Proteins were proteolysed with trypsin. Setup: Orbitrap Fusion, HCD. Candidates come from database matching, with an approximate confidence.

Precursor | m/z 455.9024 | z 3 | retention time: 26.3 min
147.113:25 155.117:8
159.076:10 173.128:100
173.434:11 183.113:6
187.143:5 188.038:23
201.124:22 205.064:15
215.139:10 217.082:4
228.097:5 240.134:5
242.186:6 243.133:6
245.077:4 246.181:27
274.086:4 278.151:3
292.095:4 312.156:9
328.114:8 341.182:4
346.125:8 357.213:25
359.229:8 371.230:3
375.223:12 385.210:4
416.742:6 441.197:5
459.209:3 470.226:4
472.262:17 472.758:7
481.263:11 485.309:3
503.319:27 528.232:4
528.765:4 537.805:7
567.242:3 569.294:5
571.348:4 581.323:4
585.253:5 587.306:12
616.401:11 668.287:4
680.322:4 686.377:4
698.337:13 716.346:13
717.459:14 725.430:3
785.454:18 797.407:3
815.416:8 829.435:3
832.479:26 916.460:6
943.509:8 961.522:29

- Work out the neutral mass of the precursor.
  Taking the proton mass 1.00728 off the m/z and then multiplying by 3 gives 1364.685 Da.

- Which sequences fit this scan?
  #1 GM(+15.99)SLEDTLKEVK | 99%

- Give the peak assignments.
  173.128 -> int. SL-CO | 961.522 -> y8 | 503.319 -> y4 | 246.181 -> y2 | 832.479 -> y7 | 147.113 -> y1 | 357.213 -> y3-H2O | 201.124 -> int. SL | 472.262 -> y8-H2O(2+) | 205.064 -> b2 | 375.223 -> y3 | 481.263 -> y8(2+) | 616.401 -> y5 | 215.139 -> int. TL | 346.125 -> int. EDT | 943.509 -> y8-H2O | 328.114 -> int. EDT-H2O | 359.229 -> y6(2+) | 537.805 -> y9(2+) | 183.113 -> int. SL-H2O | 243.133 -> int. LE | 242.186 -> int. LK | 416.742 -> y7(2+) | 228.097 -> b3-CH4SO | 187.143 -> int. TL-CO | 585.253 -> b6-CH4SO | 581.323 -> y10(2+) | 245.077 -> int. ED | 470.226 -> b5-CH4SO | 292.095 -> b3 | 341.182 -> b4-CH4SO | 274.086 -> b3-H2O | 217.082 -> int. DT | 459.209 -> int. LEDT | 485.309 -> y4-H2O | 371.230 -> int. LKE

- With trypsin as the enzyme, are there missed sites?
  After K9; 1 in total.

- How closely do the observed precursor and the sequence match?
  That is an error of -0.3 ppm, since the calculated m/z is 455.9025.

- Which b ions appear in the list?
  b2 and b3.